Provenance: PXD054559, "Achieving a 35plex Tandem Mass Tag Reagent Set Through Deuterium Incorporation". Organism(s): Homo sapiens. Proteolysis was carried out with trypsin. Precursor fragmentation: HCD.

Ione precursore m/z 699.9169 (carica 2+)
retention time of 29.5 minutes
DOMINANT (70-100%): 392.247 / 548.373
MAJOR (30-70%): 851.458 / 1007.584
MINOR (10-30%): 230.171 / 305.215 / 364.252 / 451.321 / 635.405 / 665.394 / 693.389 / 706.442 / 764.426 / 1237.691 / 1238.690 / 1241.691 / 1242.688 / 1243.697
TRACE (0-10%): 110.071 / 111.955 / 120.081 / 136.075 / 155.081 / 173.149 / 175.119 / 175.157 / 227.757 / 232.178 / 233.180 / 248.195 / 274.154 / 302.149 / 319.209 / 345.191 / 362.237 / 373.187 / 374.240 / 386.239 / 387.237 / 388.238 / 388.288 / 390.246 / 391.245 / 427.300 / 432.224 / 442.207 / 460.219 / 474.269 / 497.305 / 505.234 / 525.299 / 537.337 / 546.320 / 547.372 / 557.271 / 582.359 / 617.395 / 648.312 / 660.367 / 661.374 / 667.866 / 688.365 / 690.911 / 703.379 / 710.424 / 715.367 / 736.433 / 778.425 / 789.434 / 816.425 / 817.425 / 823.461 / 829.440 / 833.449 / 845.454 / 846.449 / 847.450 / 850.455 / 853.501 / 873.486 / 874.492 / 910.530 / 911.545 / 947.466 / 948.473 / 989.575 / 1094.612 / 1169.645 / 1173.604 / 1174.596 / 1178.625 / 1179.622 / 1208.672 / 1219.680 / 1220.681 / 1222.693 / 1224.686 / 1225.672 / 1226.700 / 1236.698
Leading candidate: (+304.21)-SPGFASPK(+304.21)
Confidence: 0.99
Other possibilities: n/a
Chemical formula: C52[13C]14H105N11[15N]4O17; Theoretical neutral mass: 1397.8164 Da; Mass error: +2.0 ppm; Share of listed intensity explained: 61%; Bond coverage: 7 of 7; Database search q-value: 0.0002; From protein: Nuclear pore complex protein Nup153 (NUP153, P49790); Residues whose order the peaks leave open: none
Assigned peaks: 120.081 = F immonium, 155.081 = internal PG, 302.149 = internal PGF, 305.215 = whole tag, 364.252 = a1, 373.187 = internal PGFA, 392.247 = b1, 451.321 = y1, 460.219 = internal PGFAS, 546.320 = b3, 548.373 = y2, 557.271 = internal PGFASP, 617.395 = y3-H2O, 635.405 = y3, 665.394 = a4, 690.911 = parent-H2O++, 693.389 = b4, 706.442 = y4, 736.433 = a5, 764.426 = b5, 823.461 = a6, 833.449 = b6-H2O, 851.458 = b6, 910.530 = y6, 989.575 = y7-H2O, 1007.584 = y7